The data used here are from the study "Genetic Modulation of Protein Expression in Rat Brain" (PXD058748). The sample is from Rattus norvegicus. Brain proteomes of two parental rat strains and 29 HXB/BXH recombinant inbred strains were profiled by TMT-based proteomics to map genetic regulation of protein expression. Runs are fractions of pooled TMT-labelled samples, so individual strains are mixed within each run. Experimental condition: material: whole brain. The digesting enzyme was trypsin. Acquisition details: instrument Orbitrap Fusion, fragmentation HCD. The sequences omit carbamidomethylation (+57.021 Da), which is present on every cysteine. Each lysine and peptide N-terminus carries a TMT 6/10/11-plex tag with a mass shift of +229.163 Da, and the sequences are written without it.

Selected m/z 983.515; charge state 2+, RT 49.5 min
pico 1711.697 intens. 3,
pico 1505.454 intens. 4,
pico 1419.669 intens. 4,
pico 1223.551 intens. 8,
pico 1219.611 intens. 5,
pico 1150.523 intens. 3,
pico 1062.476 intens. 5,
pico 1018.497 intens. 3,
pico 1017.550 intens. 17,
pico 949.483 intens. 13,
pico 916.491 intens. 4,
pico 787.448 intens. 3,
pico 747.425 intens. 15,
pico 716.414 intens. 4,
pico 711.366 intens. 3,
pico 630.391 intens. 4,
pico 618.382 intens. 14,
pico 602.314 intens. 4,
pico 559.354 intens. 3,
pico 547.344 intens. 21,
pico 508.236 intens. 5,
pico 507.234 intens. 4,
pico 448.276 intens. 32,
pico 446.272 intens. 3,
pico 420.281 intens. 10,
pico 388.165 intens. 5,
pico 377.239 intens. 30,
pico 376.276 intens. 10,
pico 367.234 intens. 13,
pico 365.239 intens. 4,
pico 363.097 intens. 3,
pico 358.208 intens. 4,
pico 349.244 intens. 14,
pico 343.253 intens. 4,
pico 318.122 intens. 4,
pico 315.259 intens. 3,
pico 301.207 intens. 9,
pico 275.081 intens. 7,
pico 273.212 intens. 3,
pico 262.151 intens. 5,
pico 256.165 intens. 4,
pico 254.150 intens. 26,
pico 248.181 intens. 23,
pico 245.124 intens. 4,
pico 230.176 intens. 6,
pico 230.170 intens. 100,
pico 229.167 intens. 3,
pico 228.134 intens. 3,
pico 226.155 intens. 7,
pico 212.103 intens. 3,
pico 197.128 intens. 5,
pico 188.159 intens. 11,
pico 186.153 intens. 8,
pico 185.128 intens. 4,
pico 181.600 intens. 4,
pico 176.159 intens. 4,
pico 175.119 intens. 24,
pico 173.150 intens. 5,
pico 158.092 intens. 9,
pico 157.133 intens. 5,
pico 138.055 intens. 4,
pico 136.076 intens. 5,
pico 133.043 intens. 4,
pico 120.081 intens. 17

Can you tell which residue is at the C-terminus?
R, that is, arginine.

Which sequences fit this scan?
{"FAVAESDCNLAIALSR": "99%"}

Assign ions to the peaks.
imm F	120.081
imm C(cam)	133.043
internal-LA-CO	157.133
y_1-NH3	158.092
y_1	175.119
internal-LA	185.128
internal-NL	228.134
cleaved tag	230.170
y_2-NH3	245.124
internal-AIA	256.165
y_2	262.151
internal-CN	275.081
a_1	349.244
y_3-NH3	358.208
internal-SDC	363.097
b_1	377.239
internal-CNL	388.165
a_2	420.281
y_4	446.272
b_2	448.276
b_3	547.344
y_5	559.354
b_4	618.382
y_6	630.391
b_5	747.425
b_7	949.483
y_9	1017.550
y_11	1219.611
b_9	1223.551

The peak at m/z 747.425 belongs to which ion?
m/z 747.425 = b_5; the first 5 residues (FAVAE), charge 1+.

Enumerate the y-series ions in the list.
y1, y2, y4, y5, y6, y9 and y11.